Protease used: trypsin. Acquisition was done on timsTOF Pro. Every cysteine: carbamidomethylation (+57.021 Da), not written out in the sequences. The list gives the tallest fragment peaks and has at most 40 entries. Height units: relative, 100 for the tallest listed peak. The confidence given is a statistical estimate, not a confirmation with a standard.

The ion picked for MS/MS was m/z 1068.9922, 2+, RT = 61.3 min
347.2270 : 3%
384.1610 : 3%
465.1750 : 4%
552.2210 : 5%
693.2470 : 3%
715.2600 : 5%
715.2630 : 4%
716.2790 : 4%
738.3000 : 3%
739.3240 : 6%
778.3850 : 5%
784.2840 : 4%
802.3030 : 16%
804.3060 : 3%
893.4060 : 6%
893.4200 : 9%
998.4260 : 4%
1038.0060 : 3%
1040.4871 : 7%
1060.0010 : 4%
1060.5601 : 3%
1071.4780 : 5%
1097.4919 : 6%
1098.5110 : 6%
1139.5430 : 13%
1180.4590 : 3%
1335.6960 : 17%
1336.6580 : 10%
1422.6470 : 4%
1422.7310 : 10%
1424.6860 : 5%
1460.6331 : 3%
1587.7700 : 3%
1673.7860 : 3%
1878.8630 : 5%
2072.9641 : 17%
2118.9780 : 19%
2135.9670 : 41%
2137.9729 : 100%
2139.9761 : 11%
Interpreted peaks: y3 (347.2270) | y7 (778.3850) | y8 (893.4200) | y9 (1040.4871) | y10 (1139.5430) | y12 (1335.6960) | y13 (1422.7310) | b4 (465.1750) | b5 (552.2210) | b6 (715.2630) | b7 (802.3030) | b9 (998.4260) | b10 (1097.4919) | b13 (1460.6331) | b7-H2O (784.2840) | precursor-H2O^2 (1060.0010)
Peptide call: M[Oxidation]LGM[Oxidation]SYSPVVFDTSDQTVK
Assignment confidence: 0.99
Calculated monoisotopic mass: 2135.9755 Da | Precursor mass error: -2.6 ppm | Intensity explained: 30% | Bond coverage: 10 of 18 | Neutral mass: 2135.970 Da | Order not fixed by the main ion series: M1-M4, P8-V9, S14-Q16, T17-K19